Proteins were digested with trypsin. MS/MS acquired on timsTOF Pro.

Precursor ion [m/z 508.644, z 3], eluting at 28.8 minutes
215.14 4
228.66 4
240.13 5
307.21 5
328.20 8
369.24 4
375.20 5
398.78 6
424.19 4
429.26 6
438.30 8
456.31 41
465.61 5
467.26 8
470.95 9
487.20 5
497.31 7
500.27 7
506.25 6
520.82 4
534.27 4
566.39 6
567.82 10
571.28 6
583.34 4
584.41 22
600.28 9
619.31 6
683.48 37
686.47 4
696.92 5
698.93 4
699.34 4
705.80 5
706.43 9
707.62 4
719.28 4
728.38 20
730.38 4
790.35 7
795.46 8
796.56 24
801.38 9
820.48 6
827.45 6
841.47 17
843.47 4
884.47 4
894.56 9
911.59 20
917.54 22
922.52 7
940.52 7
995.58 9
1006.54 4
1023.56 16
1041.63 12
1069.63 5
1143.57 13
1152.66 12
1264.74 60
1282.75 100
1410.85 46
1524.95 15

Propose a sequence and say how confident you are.
LKELEDIVKPVLK
Confidence: confident, 99%

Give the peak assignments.
228.66: y4^2+, 398.78: y7^2+, 438.30: y4-H2O, 456.31: y4, 470.95: y12^3+, 487.20: internal ELED, 500.27: internal KELE, 520.82: y9^2+, 583.34: b10^2+, 584.41: y5, 683.48: y6, 696.92: y12-H2O^2+, 728.38: b6, 796.56: y7, 841.47: b7, 894.56: y8-NH3, 911.59: y8, 922.52: b8-H2O, 940.52: b8, 1264.74: b11, 1282.75: y11, 1410.85: y12